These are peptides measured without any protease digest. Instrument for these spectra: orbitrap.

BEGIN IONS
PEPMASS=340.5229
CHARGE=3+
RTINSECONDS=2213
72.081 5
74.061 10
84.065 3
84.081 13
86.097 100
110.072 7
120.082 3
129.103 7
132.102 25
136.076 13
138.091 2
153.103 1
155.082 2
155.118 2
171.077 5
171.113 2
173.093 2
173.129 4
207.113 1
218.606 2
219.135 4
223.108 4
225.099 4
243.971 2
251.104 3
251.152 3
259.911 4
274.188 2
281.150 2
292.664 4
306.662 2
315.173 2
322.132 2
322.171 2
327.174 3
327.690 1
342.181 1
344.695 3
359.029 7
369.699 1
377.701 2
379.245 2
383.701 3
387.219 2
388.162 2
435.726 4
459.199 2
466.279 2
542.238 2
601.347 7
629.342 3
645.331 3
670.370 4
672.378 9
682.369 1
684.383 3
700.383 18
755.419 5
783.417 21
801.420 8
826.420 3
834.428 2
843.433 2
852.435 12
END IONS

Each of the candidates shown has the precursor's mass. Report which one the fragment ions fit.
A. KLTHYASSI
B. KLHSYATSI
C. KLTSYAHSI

Answer: B
Number of matched b and y ions: 3 for A, 8 for B and 3 for C.

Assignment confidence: very high, 99%
Ions assigned: imm(T) (74.06), imm(K-NH3) (84.08), imm(L/I) (86.10), imm(H) (110.07), y(1) (132.10), imm(Y) (136.08), internal AT-H2O (155.08), internal AT (173.09), y(2) (219.14), internal SY-CO (223.11), internal HS (225.10), internal SY (251.10), internal LH (251.15), b(5)-NH3^2 (306.66), b(5)^2 (315.17), b(6)-NH3^2 (342.18), b(3) (379.25), internal HSY (388.16), b(8)-H2O^2 (435.73), internal HSYA (459.20), b(4) (466.28), a(5) (601.35), b(5) (629.34), b(6)-H2O (682.37), b(6) (700.38), b(7)-H2O (783.42), b(7) (801.42)